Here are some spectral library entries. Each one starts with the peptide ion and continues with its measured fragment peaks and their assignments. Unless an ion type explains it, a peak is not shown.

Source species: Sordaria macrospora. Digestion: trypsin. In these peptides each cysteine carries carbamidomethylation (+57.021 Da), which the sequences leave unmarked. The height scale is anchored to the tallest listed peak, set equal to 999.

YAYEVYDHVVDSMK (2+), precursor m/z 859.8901
129.102: 99 y(1)-H2O
130.086: 99 y(1)-NH3
136.076: 875 immonium Y
147.113: 176 y(1)
207.113: 440 a(2)
235.107: 537 b(2)
265.118: 124 YE-CO internal
278.152: 80 y(2)
293.113: 396 YE internal
364.150: 150 AYE internal
365.185: 273 y(3)
392.182: 137 YEV internal
398.171: 237 b(3)
416.157: 47 YDH internal
451.229: 61 DHVV internal
463.220: 92 AYEV internal
480.212: 184 y(4)
499.218: 96 a(4)
515.227: 85 VYDH internal
527.213: 267 b(4)
547.250: 55 y(9) 2+
579.280: 275 y(5)
596.788: 143 y(10) 2+
598.285: 80 a(5)
626.279: 79 b(5)
652.304: 57 y(11)-H2O 2+
661.308: 102 y(11) 2+
678.354: 149 y(6)
742.840: 336 y(12) 2+
778.358: 125 y(13) 2+
815.408: 414 y(7)
930.435: 403 y(8)
1013.436: 45 a(8)
1041.434: 125 b(8)
1075.484: 85 y(9)-H2O
1093.496: 999 y(9)
1140.499: 124 b(9)
1174.556: 41 y(10)-H2O
1192.565: 611 y(10)
1239.556: 74 b(10)
1303.599: 117 y(11)-H2O
1321.608: 448 y(11)
1354.592: 145 b(11)
1423.613: 51 b(12)-H2O
1441.636: 60 b(12)
1484.666: 245 y(12)
1555.699: 51 y(13)
Estimated confidence: 0.99

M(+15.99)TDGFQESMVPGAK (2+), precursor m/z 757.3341
120.081: 114 immonium F
129.066: 13 GA internal
129.103: 66 y(1)-H2O
130.087: 12 y(1)-NH3
147.113: 52 y(1)
155.082: 24 PG internal
185.091: 37 b(2)-CH4SO
218.150: 41 y(2)
221.095: 75 a(2)
226.118: 69 PGA internal
230.112: 22 QE-CO internal
249.090: 103 b(2)
258.107: 18 QE internal
274.101: 11 TDG internal
275.171: 60 y(3)
354.212: 21 y(4)-H2O
357.138: 17 b(4)-CH4SO
364.117: 25 b(3)
372.224: 999 y(4)
421.136: 14 b(4)
471.292: 75 y(5)
689.361: 89 y(7)
748.824: 21 parent-NH3 2+
818.406: 84 y(8)
929.429: 28 y(9)-NH3
Estimated confidence: 0.99